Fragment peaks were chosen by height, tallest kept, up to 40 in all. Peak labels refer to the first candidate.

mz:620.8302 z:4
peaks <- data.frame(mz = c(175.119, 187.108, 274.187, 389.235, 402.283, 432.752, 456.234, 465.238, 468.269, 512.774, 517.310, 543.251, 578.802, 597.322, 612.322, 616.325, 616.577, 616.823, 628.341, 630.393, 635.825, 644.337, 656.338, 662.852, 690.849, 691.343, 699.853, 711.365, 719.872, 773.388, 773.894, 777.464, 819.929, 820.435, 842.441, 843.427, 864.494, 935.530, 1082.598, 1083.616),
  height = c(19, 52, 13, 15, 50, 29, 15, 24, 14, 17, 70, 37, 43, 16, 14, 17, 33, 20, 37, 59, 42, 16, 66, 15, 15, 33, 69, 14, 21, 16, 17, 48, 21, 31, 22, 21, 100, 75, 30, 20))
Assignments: 175.119 -> y1 +R | 274.187 -> y2 +V | 402.283 -> y3 +K | 517.310 -> y4 +D | 630.393 -> y5 +I | 777.464 -> y6 +F | 389.235 -> y6^2 | 864.494 -> y7 +S | 432.752 -> y7^2 | 935.530 -> y8 +A | 468.269 -> y8^2 | 1082.598 -> y9 +F | 699.853 -> b11^2 | 773.388 -> b12^2 +F | 690.849 -> b11-H2O^2 | 691.343 -> b11-NH3^2 | 843.427 -> b14-H2O^2 | 616.325 -> prec-H2O^4 | 616.577 -> prec-NH3^4 | 616.823 -> prec-NH3^4 13C | 773.894 -> b12^2 13C
Suggested sequence: [Carbamyl]-EREQIMVLNNKFASFIDKVR - favoured, 65%; or EREQIMVLNNK[Carbamyl]FASFIDKVR - outside chance, 30%
Same sequence; the site is what is uncertain.
Protein match: Keratin, type II cytoskeletal 1b (KRT77, Q7Z794); Measured neutral mass: 2479.292 Da

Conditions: The sample is from Homo sapiens. For these spectra the fragmentation method was HCD.